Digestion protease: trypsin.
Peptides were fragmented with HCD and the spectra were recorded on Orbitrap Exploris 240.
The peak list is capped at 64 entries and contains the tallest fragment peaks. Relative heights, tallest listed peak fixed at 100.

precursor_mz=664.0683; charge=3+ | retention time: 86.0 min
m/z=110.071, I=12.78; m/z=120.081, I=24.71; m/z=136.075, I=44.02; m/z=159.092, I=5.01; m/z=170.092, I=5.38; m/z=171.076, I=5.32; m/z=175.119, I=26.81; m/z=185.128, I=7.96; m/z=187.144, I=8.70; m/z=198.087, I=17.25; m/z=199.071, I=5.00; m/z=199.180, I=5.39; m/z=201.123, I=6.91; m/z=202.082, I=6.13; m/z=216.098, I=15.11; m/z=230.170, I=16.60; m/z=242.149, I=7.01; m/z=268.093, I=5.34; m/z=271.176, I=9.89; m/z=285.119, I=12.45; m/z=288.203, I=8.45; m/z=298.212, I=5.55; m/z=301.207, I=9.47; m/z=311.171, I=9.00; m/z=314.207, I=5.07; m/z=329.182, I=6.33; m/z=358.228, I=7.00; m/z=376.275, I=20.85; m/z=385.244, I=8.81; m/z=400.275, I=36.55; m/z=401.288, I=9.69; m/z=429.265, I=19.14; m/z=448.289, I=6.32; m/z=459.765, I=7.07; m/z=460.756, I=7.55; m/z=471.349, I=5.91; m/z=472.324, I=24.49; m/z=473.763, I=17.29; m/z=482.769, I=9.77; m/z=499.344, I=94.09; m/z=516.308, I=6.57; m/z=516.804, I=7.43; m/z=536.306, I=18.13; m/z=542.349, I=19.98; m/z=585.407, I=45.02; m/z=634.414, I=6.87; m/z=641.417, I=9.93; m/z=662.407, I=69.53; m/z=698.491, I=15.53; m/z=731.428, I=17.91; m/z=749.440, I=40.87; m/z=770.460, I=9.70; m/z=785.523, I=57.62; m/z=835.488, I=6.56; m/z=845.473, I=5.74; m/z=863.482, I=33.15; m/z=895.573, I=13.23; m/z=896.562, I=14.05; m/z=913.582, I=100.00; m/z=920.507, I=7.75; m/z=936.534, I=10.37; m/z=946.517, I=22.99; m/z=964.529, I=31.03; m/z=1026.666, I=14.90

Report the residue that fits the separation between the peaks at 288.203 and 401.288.
Gap: 113.085 | Match: leucine or isoleucine (L/I) | Residue mass: 113.084

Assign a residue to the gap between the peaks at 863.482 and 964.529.
The residue mass of threonine (T) is 101.048, which matches the gap of 101.047.

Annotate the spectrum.
175.119 is y1 +R, 288.203 is y2 +I, 401.288 is y3 +I, 472.324 is y4 +A, 585.407 is y5 +I, 698.491 is y6 +I, 785.523 is y7 +S, 913.582 is y8 +Q, 1026.666 is y9 +I, 301.207 is b1 +[TMT6plex]-A, 400.275 is b2 +V, 499.344 is b3 +V, 662.407 is b4 +Y, 749.440 is b5 +S, 863.482 is b6 +N, 964.529 is b7 +T, 271.176 is y2-NH3, 895.573 is y8-H2O, 896.562 is y8-NH3, 448.289 is y8-H2O++, 731.428 is b5-H2O, 845.473 is b6-H2O, 946.517 is b7-H2O, 471.349 is a3, 634.414 is a4, 835.488 is a6, 936.534 is a7, 185.128 is internal-IA, 198.087 is internal-NT-H2O, 201.123 is internal-SI, 202.082 is internal-SN, 216.098 is internal-NT, 242.149 is internal-IQ, 298.212 is internal-IIA, 311.171 is internal-NTI-H2O, 314.207 is internal-SII, 329.182 is internal-NTI, 385.244 is internal-SIIA, 136.075 is Y immonium, 230.170 is cleaved tag

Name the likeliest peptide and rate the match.
[TMT6plex]-AVVYSNTIQSIIAIIR
Assignment confidence: 99%
Lower-ranked matches: none found